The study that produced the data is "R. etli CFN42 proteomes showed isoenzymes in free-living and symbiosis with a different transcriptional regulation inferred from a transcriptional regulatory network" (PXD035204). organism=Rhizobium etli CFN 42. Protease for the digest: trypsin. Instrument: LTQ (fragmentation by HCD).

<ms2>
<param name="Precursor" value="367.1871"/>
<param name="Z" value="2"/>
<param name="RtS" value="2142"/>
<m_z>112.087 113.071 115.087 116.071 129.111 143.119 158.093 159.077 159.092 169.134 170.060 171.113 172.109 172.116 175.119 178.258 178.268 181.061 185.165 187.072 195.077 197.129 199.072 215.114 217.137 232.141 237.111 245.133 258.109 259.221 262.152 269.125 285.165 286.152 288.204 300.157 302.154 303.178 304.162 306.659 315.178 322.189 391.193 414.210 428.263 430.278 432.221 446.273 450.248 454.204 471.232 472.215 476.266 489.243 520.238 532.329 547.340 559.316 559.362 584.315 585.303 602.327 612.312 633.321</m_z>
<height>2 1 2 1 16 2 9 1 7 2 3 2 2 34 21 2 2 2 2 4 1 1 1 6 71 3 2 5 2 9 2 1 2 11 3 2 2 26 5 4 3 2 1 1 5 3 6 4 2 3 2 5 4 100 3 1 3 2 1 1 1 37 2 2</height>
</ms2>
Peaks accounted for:
112.087 → R-NH3 immonium
143.119 → int. LG-CO
158.093 → y1-NH3
159.077 → int. GE-CO
171.113 → int. LG
175.119 → y1
187.072 → int. GE
215.114 → y2-NH3
217.137 → a2
232.141 → y2
245.133 → b2
258.109 → int. GEA
286.152 → y3-NH3
300.157 → int. LGE
302.154 → b3
303.178 → y3
414.210 → y4-H2O
432.221 → y4
471.232 → y5-H2O
472.215 → y5-NH3
489.243 → y5
584.315 → y6-H2O
585.303 → y6-NH3
602.327 → y6
ID: MLGEAGR
Conf.: high
Other contenders: none in contention
PTMs: none; Formula: C29H52N10O10S; Calculated mass: 732.3589 Da; Error: +1.1 ppm; Cleavages seen: 6 of 6; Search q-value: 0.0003; Protein: Hypothetical conserved protein (RHE_CH02340, Q2K7R6); Taxon: Rhizobium etli; Neutral mass: 732.360 Da